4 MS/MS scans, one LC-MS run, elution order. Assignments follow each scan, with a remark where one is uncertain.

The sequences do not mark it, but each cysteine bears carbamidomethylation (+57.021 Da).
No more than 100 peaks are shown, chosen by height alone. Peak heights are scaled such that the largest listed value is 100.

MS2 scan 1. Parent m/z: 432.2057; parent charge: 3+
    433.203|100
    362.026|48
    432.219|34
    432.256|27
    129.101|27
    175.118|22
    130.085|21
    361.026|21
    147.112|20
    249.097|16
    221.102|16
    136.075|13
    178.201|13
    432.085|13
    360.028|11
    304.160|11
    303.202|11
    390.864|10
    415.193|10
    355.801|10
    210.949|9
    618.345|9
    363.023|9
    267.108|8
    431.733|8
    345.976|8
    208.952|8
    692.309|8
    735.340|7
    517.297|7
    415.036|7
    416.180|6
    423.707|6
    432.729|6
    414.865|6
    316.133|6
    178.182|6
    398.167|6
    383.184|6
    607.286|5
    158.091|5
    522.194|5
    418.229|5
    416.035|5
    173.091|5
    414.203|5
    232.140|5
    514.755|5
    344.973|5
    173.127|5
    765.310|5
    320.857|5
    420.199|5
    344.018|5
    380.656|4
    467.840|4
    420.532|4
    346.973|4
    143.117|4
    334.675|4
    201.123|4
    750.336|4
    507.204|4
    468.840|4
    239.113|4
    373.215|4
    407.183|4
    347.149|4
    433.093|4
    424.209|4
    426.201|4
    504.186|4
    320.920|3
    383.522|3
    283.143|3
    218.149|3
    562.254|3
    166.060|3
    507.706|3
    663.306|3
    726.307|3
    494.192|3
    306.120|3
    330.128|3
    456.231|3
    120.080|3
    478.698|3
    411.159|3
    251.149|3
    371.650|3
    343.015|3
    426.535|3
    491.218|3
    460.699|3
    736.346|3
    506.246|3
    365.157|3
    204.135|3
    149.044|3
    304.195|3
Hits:
* EHGSEHTVDGVK: near certain, 99%
Fragment ions: 129.101 -> y1-H2O | 130.085 -> y1-NH3 | 147.112 -> y1 | 239.113 -> a2 | 249.097 -> b2-H2O | 267.108 -> b2 | 303.202 -> y3 | 306.120 -> b3-H2O | 330.128 -> b6-H2O^2 | 380.656 -> b7-H2O^2 | 411.159 -> b4 | 418.229 -> y4 | 426.201 -> precursor-H2O^3 | 426.535 -> precursor-H2O^3 M+1 | 514.755 -> y10^2 | 517.297 -> y5 | 522.194 -> b5-H2O | 618.345 -> y6

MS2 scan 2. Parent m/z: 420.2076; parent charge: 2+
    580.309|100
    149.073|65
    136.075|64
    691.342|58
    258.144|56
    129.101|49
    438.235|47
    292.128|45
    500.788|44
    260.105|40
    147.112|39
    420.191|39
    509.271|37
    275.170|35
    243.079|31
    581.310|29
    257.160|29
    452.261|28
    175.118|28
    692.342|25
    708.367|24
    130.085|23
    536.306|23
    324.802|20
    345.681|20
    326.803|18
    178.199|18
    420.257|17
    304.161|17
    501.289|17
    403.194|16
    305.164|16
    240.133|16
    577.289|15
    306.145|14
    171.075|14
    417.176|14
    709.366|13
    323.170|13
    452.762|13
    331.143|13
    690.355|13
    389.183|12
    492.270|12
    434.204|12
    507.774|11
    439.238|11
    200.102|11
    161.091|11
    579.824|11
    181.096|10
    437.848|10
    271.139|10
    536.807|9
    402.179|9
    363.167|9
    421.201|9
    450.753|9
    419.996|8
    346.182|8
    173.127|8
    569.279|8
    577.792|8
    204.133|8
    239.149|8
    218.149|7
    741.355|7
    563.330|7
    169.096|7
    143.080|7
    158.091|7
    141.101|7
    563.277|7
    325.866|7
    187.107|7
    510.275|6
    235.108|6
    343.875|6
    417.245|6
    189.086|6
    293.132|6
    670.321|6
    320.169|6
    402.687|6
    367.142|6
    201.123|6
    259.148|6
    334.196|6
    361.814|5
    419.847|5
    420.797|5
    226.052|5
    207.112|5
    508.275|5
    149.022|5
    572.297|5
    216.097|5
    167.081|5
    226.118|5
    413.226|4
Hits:
* MQAAYQK: near certain, 99%
Fragment ions: 129.101 -> y1-H2O | 130.085 -> y1-NH3 | 136.075 -> imm Y | 147.112 -> y1 | 243.079 -> b2-NH3 | 257.160 -> y2-H2O | 258.144 -> y2-NH3 | 259.148 -> y2-NH3 M+1 | 260.105 -> b2 | 271.139 -> QAA internal | 275.170 -> y2 | 306.145 -> AAY internal | 331.143 -> b3 | 363.167 -> AYQ internal | 402.179 -> b4 | 434.204 -> QAAY internal | 438.235 -> y3 | 439.238 -> y3 M+1 | 509.271 -> y4 | 510.275 -> y4 M+1 | 563.277 -> y5-NH3 | 580.309 -> y5 | 581.310 -> y5 M+1 | 691.342 -> y6-NH3 | 692.342 -> y6-NH3 M+1 | 708.367 -> y6 | 709.366 -> y6 M+1

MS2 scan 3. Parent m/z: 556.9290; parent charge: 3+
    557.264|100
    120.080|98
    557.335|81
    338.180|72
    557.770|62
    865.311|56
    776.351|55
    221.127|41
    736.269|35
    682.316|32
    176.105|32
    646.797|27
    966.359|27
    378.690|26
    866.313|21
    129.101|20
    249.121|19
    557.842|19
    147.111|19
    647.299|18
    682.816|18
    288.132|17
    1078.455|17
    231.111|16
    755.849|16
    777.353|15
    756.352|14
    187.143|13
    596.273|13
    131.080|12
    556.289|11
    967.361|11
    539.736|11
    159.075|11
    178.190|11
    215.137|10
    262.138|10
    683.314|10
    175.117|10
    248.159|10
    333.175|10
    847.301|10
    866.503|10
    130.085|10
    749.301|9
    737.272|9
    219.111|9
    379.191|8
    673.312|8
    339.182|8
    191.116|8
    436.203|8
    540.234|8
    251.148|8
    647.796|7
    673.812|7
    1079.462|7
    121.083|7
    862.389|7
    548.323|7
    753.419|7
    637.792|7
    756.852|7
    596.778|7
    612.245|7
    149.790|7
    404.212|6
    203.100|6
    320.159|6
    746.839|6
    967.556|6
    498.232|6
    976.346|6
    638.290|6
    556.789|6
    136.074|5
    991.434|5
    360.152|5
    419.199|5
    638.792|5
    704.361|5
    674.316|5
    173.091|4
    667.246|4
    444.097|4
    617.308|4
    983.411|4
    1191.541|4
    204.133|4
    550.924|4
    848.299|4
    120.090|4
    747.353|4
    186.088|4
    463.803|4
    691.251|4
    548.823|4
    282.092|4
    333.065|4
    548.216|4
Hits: unknown

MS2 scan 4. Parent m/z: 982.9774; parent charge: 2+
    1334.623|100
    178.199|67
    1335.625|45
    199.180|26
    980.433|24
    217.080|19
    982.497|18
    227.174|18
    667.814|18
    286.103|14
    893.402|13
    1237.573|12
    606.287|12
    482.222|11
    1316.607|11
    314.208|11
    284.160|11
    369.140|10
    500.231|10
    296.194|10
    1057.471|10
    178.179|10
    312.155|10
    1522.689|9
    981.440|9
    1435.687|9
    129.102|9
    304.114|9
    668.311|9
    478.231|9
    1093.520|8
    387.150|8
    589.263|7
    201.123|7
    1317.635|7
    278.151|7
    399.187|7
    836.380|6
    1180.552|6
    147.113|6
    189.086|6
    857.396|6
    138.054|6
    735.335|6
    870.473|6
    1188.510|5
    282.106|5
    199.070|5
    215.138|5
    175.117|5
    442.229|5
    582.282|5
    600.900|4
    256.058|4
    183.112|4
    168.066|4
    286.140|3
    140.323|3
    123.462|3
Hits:
* ILSESTPGSLSGTEQAEMK: near certain, 99%
Fragment ions: 129.102 -> y1-H2O | 147.113 -> y1 | 183.112 -> LS-H2O internal | 189.086 -> ST internal | 199.070 -> SE-H2O internal | 199.180 -> a2 | 201.123 -> LS internal | 217.080 -> SE internal | 227.174 -> b2 | 278.151 -> y2 | 286.103 -> SES-H2O internal | 286.140 -> STP internal | 296.194 -> b3-H2O | 304.114 -> SES internal | 314.208 -> b3 | 442.229 -> PGSLS internal | 478.231 -> y4 | 589.263 -> y5-NH3 | 606.287 -> y5 | 667.814 -> y13^2 | 668.311 -> y13^2 M+1 | 735.335 -> y6 | 836.380 -> y7 | 893.402 -> y8 | 980.433 -> y9 | 981.440 -> y9 M+1 | 1093.520 -> y10 | 1180.552 -> y11 | 1237.573 -> y12 | 1316.607 -> y13-H2O | 1334.623 -> y13 | 1335.625 -> y13 M+1 | 1435.687 -> y14 | 1522.689 -> y15

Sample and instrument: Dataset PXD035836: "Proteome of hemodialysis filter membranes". The sample was sourced from Homo sapiens. The digesting enzyme was trypsin. Fragmentation mode: HCD.